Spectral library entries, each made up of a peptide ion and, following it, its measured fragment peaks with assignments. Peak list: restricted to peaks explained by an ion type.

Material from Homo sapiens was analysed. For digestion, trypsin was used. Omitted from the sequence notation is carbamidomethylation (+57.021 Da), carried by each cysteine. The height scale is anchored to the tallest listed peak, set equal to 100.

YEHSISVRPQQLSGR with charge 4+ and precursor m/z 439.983
136.076	76	imm(Y)
158.093	7	y1-NH3
173.128	9	internal SI-CO
175.119	22	y1
201.124	17	internal SI
225.099	6	internal HS
232.141	12	y2
249.098	9	internal EH-H2O
265.119	5	a2
267.109	12	internal EH
319.172	66	y3
430.169	15	b3
432.257	27	y4
462.757	9	y8-NH3²⁺
512.293	6	y9-NH3²⁺
517.206	11	b4
543.291	9	y5-NH3
620.858	8	y11²⁺
655.864	8	y12-NH3²⁺
785.430	12	y7
941.529	11	y8
1040.602	19	y9
1110.603	44	y10-NH3
1127.627	100	y10
1197.600	29	b10
1325.658	12	b11
1327.747	42	y12
1575.838	19	y14-H2O
Confidence: near certain, 99%